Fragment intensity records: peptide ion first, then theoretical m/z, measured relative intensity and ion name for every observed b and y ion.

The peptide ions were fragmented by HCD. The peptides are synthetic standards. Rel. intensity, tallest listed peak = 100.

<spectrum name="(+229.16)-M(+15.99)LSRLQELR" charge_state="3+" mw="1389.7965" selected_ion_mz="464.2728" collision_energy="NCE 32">
<mz_array>288.203 175.119 552.308 545.304 417.246 658.388 507.806 407.748 451.264 367.215 490.290 608.850 377.206 487.786 329.698</mz_array>
<intensity_array>100 43 42 28 23 23 17 16 9 7 7 7 6 6 3</intensity_array>
<annotation>"y2" "y1" "b7++" "y4" "y3" "y5" "y8++" "y6++" "y7++" "b4++" "b2" "b8++" "b1" "b6++" "y5++"</annotation>
</spectrum>

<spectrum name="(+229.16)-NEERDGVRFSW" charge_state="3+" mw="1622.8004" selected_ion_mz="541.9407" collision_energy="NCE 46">
<mz_array>473.256 344.213 751.389 205.097 602.298 465.728 437.217 292.129 515.262 866.416 595.299 640.805 576.283 930.448 379.703 694.367 1029.516 593.312 511.762</mz_array>
<intensity_array>100 92 45 44 41 40 31 26 20 15 12 12 11 9 8 6 6 5 4</intensity_array>
<annotation>"b2" "b1" "y6" "y1" "b3" "b6++" "b5++" "y2" "b7++" "y7" "y4" "y10++" "y9++" "b6" "b4++" "y5" "b7" "b8++" "y8++"</annotation>
</spectrum>

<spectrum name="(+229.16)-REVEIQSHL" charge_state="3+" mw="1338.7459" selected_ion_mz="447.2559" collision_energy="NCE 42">
<mz_array>372.216 492.787 743.425 428.758 269.161 856.509 258.161 536.303 307.695 193.639 132.102 356.193 386.271 984.568 515.314 614.382</mz_array>
<intensity_array>100 45 31 19 13 12 10 7 6 5 3 3 3 3 2 2</intensity_array>
<annotation>"b4++" "b6++" "b4" "b5++" "y2" "b5" "b2++" "b7++" "b3++" "b1++" "y1" "y3" "b1" "b6" "b2" "b3"</annotation>
</spectrum>

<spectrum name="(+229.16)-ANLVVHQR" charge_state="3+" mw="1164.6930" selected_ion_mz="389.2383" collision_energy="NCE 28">
<mz_array>528.334 539.305 415.250 440.236 627.403 220.622 303.178 270.156 175.119 638.373 726.471 301.207 319.690 432.269</mz_array>
<intensity_array>100 84 64 61 29 25 16 14 11 8 7 4 3 1</intensity_array>
<annotation>"b3" "y4" "b2" "y3" "b4" "y3++" "y2" "y4++" "y1" "y5" "b5" "b1" "y5++" "b6++"</annotation>
</spectrum>

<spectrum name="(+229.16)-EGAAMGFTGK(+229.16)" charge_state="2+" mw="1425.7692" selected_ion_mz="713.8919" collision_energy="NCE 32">
<mz_array>738.435 558.308 1068.571 359.213 487.271 689.349 869.475 534.345 940.512 433.297 893.439 746.370 681.413 376.276 416.234 994.487 1011.549 1051.508</mz_array>
<intensity_array>100 92 75 74 71 67 67 58 55 51 40 39 35 34 33 26 19 14</intensity_array>
<annotation>"y5" "b4" "y9" "b1" "b3" "b5" "y6" "y3" "y7" "y2" "b7" "b6" "y4" "y1" "b2" "b8" "y8" "b9"</annotation>
</spectrum>

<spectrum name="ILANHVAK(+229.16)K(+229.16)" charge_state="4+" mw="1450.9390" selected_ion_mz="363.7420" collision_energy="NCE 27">
<mz_array>402.789 452.323 446.959 347.571 409.264 520.853 385.585 376.276 367.270 577.874 613.393</mz_array>
<intensity_array>100 89 81 43 29 29 17 16 14 14 9</intensity_array>
<annotation>"y3++" "y4++" "y8+++" "y5+++" "y7+++" "y5++" "y6+++" "y1" "y2++" "y6++" "y7++"</annotation>
</spectrum>

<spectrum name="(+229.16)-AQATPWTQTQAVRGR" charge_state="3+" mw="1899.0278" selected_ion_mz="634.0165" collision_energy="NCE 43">
<mz_array>601.351 429.266 500.303 301.207 232.140 175.119 650.349 558.347 394.230 508.783 787.453 279.677 343.706 388.242 884.483 458.260 686.406 487.310 601.823 915.512 1016.560 194.624 244.159 736.392 863.465 1299.692 698.403 700.873 800.421 985.530 1202.639</mz_array>
<intensity_array>100 98 98 49 32 26 13 11 8 6 6 5 5 5 5 4 4 3 3 3 3 2 2 2 2 2 1 1 1 1 1</intensity_array>
<annotation>"b4" "b2" "b3" "b1" "y2" "y1" "y11++" "y5" "y7++" "y9++" "y7" "y5++" "y6++" "y3" "b6" "y8++" "y6" "y4" "y10++" "y8" "y9" "y3++" "y4++" "y13++" "b14++" "y11" "b5" "y12++" "y14++" "b7" "y10"</annotation>
</spectrum>

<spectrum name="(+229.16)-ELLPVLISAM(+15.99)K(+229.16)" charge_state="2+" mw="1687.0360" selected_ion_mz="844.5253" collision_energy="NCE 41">
<mz_array>472.297 359.213 585.381 376.276 781.502 894.586 682.434 681.380 1007.670 523.311 1103.670 594.348 794.464 1094.702</mz_array>
<intensity_array>100 99 61 20 13 9 6 3 3 2 2 1 1 1</intensity_array>
<annotation>"b2" "b1" "b3" "y1" "b5" "b6" "b4" "y4" "b7" "y2" "y8" "y3" "y5" "b8"</annotation>
</spectrum>

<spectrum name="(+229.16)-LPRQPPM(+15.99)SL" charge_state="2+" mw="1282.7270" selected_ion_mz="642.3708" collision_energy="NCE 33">
<mz_array>343.254 560.275 941.487 533.307 724.467 596.408 576.823 362.737 219.134 1065.608 411.263 459.790 463.222 132.102 471.247 688.333</mz_array>
<intensity_array>100 45 38 22 20 16 15 14 11 10 9 8 8 2 2 1</intensity_array>
<annotation>"b1" "y5" "y8" "b7++" "b4" "b3" "b8++" "b4++" "y2" "b7" "b5++" "b6++" "y4" "y1" "y8++" "y6"</annotation>
</spectrum>

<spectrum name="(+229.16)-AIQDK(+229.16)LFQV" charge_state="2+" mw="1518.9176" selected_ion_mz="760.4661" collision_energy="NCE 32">
<mz_array>701.927 637.897 564.363 657.377 863.555 301.207 507.821 414.291 1106.641 1219.725 542.350 978.582 246.145 1274.787 1014.635 1127.719 393.213</mz_array>
<intensity_array>100 87 52 49 36 35 25 23 12 12 11 8 5 4 3 3 2</intensity_array>
<annotation>"b8++" "b7++" "b6++" "b4" "y5" "b1" "b5++" "b2" "y7" "y8" "b3" "y6" "y2" "b7" "b5" "b6" "y3"</annotation>
</spectrum>

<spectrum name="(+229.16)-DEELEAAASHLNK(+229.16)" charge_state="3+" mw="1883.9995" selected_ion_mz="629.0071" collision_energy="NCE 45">
<mz_array>603.282 490.319 845.409 603.403 716.366 376.276 345.197 916.446 474.240 987.483 370.734 1058.520 740.462 698.351</mz_array>
<intensity_array>100 78 64 52 52 47 38 33 31 15 7 7 6 3</intensity_array>
<annotation>"b3" "y2" "b5" "y3" "b4" "y1" "b1" "b6" "b2" "b7" "y4++" "b8" "y4" "b11++"</annotation>
</spectrum>

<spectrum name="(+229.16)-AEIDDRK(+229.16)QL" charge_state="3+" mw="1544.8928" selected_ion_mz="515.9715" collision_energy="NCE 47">
<mz_array>430.250 301.207 658.361 444.777 387.263 543.334 773.388 617.418 132.102 558.832 929.489 465.248 502.290 260.160 623.354 643.877 1003.573</mz_array>
<intensity_array>100 50 46 42 24 19 15 14 7 4 4 3 3 2 1 1 1</intensity_array>
<annotation>"b2" "b1" "b4" "y5++" "y4++" "b3" "b5" "y3" "y1" "y7++" "b6" "b6++" "y6++" "y2" "y8++" "b7++" "y6"</annotation>
</spectrum>

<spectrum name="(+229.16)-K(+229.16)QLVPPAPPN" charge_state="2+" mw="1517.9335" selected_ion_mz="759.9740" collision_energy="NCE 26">
<mz_array>927.639 327.166 1192.782 592.309 596.895 828.571 512.850 645.421 230.114 495.256 133.061</mz_array>
<intensity_array>100 73 66 57 34 13 8 7 6 2 1</intensity_array>
<annotation>"b4" "y3" "b7" "y6" "b7++" "b3" "b5++" "b8++" "y2" "y5" "y1"</annotation>
</spectrum>

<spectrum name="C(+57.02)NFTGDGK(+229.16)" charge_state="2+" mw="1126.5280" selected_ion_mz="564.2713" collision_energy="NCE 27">
<mz_array>605.346 706.393 275.081 433.297 422.149 853.462 548.324 523.197 376.276 427.234 353.700 484.256</mz_array>
<intensity_array>100 91 76 52 50 43 27 17 14 7 6 6</intensity_array>
<annotation>"y4" "y5" "b2" "y2" "b3" "y6" "y3" "b4" "y1" "y6++" "y5++" "y7++"</annotation>
</spectrum>